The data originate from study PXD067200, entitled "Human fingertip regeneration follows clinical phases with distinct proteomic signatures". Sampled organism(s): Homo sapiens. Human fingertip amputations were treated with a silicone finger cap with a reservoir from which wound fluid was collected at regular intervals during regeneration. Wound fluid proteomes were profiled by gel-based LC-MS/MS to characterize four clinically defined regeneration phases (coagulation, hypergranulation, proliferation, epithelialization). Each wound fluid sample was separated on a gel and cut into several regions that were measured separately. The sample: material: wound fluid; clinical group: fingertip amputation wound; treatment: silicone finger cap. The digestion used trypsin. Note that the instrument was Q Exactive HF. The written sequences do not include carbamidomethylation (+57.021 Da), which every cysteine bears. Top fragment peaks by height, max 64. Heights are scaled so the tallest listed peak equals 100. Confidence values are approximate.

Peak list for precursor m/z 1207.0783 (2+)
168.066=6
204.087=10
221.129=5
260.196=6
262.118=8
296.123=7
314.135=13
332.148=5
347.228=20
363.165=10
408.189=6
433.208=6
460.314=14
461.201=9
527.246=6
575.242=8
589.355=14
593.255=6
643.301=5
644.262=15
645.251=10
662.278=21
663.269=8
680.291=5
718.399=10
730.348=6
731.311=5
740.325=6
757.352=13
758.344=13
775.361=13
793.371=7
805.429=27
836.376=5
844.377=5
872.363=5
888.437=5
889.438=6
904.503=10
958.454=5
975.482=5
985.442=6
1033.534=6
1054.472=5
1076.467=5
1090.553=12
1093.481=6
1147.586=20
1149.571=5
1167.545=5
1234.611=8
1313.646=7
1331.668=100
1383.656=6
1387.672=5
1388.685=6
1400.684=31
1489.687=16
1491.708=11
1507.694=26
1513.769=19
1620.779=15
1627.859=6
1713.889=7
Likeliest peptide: ETTFNSLLCP[Oxidation]SGGEVSEELSLK, 0.65
Precursor neutral mass: 2412.142 Da
Peaks accounted for: 260.20 y2, 347.23 y3, 460.31 y4, 589.36 y5, 718.40 y6, 805.43 y7, 904.50 y8, 1033.53 y9, 1090.55 y10, 1147.59 y11, 1234.61 y12, 1507.69 y14, 1620.78 y15, 332.15 b3, 593.26 b5, 680.29 b6, 793.37 b7, 1489.69 y14-H2O, 314.14 b3-H2O, 461.20 b4-H2O, 575.24 b5-H2O, 662.28 b6-H2O, 663.27 b6-NH3, 775.36 b7-H2O, 888.44 b8-H2O, 889.44 b8-NH3, 262.12 int. FN, 363.17 int. TFN